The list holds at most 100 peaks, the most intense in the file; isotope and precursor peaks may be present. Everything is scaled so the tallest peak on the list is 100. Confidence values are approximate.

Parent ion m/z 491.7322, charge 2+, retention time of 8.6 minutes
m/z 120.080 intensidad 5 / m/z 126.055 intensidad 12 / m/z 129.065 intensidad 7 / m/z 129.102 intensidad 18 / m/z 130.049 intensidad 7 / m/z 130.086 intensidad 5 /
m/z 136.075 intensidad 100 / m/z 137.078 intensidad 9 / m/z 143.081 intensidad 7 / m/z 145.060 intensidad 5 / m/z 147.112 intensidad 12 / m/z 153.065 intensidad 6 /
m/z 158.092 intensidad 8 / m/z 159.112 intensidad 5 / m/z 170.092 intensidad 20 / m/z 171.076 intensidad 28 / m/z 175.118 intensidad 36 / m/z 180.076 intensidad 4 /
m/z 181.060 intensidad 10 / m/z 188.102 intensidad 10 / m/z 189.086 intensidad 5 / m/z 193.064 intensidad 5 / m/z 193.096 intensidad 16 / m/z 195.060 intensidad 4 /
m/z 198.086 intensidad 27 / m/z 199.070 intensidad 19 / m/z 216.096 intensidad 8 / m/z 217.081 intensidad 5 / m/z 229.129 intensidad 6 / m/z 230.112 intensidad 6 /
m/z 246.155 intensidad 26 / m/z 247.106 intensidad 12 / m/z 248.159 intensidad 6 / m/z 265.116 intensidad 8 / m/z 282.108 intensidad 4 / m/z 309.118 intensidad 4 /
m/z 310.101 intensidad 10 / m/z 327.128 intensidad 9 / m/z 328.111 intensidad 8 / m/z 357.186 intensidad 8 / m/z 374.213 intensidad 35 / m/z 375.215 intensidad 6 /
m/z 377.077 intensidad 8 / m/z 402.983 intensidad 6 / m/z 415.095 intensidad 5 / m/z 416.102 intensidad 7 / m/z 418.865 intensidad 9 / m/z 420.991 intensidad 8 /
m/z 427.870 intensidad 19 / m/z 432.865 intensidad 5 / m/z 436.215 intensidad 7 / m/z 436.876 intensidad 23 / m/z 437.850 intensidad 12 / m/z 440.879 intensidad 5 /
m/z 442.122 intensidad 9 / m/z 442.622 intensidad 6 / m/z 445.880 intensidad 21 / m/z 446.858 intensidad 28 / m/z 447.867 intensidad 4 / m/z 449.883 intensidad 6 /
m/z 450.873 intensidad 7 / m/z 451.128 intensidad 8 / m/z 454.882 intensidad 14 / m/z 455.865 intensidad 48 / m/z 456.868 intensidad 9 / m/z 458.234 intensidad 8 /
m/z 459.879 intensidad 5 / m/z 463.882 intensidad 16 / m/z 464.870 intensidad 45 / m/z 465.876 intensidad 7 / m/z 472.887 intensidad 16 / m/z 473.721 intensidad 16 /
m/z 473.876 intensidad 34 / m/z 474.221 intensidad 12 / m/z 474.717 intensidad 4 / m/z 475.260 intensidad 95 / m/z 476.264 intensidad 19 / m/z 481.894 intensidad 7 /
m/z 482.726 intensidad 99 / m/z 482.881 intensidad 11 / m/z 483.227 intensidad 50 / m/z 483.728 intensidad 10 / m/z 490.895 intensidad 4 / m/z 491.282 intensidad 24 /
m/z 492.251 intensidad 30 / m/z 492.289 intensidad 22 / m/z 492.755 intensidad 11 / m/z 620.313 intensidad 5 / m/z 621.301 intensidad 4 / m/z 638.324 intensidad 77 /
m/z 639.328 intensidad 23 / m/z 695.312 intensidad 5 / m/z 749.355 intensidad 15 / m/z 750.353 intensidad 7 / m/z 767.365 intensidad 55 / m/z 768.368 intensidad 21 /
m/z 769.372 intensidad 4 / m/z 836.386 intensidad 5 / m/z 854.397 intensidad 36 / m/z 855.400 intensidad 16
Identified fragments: 175.12 y1, 246.16 y2, 374.21 y3, 475.26 y4, 638.32 y5, 767.37 y6, 854.40 y7, 216.10 b2, 158.09 y1-NH3, 229.13 y2-NH3, 357.19 y3-NH3, 458.23 y4-NH3, 620.31 y5-H2O, 621.30 y5-NH3, 749.36 y6-H2O, 836.39 y7-H2O, 198.09 b2-H2O, 199.07 b2-NH3, 327.13 b3-H2O, 328.11 b3-NH3, 188.10 a2, 482.73 precursor-H2O^2, 189.09 internal-SE-CO, 217.08 internal-SE, 230.11 internal-TQ, 247.11 internal-YT-H2O, 265.12 internal-YT, 136.08 Imm-Y, 137.08 Imm-Y M+1, 375.22 y3 M+1, 476.26 y4 M+1, 483.23 precursor-H2O^2 M+1, 483.73 precursor-H2O^2 M+2, 639.33 y5 M+1, 750.35 y6-H2O M+1, 768.37 y6 M+1, 769.37 y6 M+2, 855.40 y7 M+1
Top hit: QSEYTQAR
Confidence in the match: very high, 99%
Modifications: none; Molecular formula: C40H63N13O16; Error: -1.8 ppm; Backbone bonds with an ion: 7 of 7; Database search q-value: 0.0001; Source protein: Isoform 2 of Sarcalumenin (Srl, Q7TQ48-1)

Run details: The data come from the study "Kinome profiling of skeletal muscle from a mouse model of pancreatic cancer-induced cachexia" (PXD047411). Organism: Mus musculus. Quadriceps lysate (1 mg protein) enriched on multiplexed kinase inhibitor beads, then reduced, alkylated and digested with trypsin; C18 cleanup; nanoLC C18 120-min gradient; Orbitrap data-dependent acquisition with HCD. Sample details: strain: C57BL/6J; material: quadriceps muscle; extract: multiplexed kinase inhibitor bead enrichment. Protease used: trypsin. Instrument: Q Exactive HF, HCD.